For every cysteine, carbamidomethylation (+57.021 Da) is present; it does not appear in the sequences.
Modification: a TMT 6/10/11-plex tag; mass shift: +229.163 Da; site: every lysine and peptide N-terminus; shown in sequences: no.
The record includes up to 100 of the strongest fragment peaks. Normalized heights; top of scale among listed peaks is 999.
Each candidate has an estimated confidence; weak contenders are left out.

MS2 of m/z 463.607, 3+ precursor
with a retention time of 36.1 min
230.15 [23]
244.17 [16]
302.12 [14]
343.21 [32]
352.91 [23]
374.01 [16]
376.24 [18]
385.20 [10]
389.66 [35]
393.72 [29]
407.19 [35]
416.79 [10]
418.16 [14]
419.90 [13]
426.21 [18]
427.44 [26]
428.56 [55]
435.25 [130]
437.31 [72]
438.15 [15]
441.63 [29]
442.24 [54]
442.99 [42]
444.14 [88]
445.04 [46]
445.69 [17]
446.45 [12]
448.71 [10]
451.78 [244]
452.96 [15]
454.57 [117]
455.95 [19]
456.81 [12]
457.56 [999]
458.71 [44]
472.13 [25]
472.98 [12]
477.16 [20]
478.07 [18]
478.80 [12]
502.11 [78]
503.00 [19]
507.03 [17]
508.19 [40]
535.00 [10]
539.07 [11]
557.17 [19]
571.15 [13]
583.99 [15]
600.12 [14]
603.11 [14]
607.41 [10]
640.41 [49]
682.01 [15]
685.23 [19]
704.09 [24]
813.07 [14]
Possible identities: {"TLLQTTGAQAR": "99%"}
Modifications: only the fixed ones | Calculated monoisotopic mass: 1387.7986 Da | Explained intensity: 50% | Bonds covered: 4 of 10
Explained peaks:
393.72	b5^2+
435.25	b6-18^2+
444.14	b2 or b6^2+
457.56	parent-18^3+
502.11	y5
503.00	y5 13C
508.19	b8^2+
704.09	y7

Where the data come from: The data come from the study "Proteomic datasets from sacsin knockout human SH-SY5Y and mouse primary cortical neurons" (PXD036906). The origin of the sample is Mus musculus. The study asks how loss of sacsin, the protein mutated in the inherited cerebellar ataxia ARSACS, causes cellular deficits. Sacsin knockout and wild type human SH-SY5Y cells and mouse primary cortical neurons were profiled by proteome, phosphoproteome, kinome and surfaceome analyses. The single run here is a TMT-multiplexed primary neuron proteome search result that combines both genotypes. Proteins were cut into peptides with trypsin. Frag. method: CID. Expect fragment mass errors of up to 0.5 m/z.